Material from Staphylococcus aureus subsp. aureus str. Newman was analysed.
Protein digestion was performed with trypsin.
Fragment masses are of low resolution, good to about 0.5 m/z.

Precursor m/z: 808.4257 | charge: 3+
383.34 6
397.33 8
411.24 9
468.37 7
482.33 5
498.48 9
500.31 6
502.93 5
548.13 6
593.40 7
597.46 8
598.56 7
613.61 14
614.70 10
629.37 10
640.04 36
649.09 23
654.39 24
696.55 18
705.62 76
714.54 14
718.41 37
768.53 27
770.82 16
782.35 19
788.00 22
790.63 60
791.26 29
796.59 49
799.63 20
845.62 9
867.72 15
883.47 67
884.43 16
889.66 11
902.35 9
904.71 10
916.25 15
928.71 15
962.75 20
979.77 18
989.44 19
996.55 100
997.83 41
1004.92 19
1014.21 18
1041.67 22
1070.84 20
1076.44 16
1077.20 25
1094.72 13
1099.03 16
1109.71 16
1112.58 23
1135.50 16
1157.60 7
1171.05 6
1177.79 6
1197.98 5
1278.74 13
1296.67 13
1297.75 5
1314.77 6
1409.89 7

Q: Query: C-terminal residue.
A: It is lysine (K).

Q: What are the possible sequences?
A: VDTIAEGIELATTLIDNGEALEK[Label:13C(6)15N(2)], probability 0.99

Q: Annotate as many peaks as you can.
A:
mz,ion
996.55,y9
705.62,b14-H2O 2+
883.47,y8
997.83,y19 2+
768.53,y7
654.39,y6
649.09,b13-H2O 2+
1112.58,b11
1041.67,b10
1070.84,b21 2+
962.75,y18 2+
1014.21,b20 2+
884.43,y8 isotope
1109.71,y10
770.82,b15 2+
714.54,b14 2+
1296.67,b13-H2O
629.37,b6
411.24,b4-H2O
397.33,y3
597.46,y5
1409.89,b14-H2O
468.37,y4
1314.77,b13
500.31,b5
482.33,b5-H2O
1297.75,b13-H2O isotope

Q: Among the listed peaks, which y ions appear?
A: y3, y4, y5, y6, y7, y8, y9, y10, y18 and y19.